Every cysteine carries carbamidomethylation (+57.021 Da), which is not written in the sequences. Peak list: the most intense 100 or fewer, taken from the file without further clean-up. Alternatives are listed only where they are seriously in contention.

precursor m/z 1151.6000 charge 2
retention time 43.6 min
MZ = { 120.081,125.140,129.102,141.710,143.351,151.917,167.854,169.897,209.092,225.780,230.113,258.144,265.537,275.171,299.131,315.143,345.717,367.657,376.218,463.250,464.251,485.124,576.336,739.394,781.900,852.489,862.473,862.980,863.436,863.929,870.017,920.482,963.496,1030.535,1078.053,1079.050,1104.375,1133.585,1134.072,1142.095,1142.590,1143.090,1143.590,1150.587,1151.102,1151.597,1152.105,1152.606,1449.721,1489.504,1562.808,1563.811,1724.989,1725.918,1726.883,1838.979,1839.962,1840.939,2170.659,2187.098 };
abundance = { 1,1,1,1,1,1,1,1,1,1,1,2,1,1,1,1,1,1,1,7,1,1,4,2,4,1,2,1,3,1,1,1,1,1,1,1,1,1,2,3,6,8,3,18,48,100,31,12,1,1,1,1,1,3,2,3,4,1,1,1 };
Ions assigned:
Imm-F 120.081
y1-H2O 129.102
int. TQ 230.113
y2-NH3 258.144
y2 275.171
y3 376.218
y4 463.250
y4 M+1 464.251
y5 576.336
y6 739.394
b14++ 781.900
y7 852.489
y15++ 862.473
y15++ M+1 862.980
b15++ 863.436
b17++ 963.496
b19++ 1078.053
precursor-H2O++ 1142.095
precursor-NH3++ 1142.590
precursor-NH3++ M+1 1143.090
precursor-NH3++ M+2 1143.590
precursor++ 1151.102
precursor++ M+1 1151.597
precursor++ M+2 1152.105
precursor++ M+3 1152.606
b13 1449.721
b14 1562.808
b14 M+1 1563.811
Best hit: NKYGDAFIRGNNVLYISTQK as its M+1 isotope
P(correct): 90%
Modifications: none | Elemental formula: C103H161N29O31 | Calculated mass: 2300.1913 Da | Share of listed intensity explained: 82% | Neutral mass: 2301.185 Da (M+1 peak) | Order not fixed by the main ion series: N1-D5, A6-V13

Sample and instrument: Species sampled: Homo sapiens. Protease: trypsin. The peptide ions were fragmented by HCD.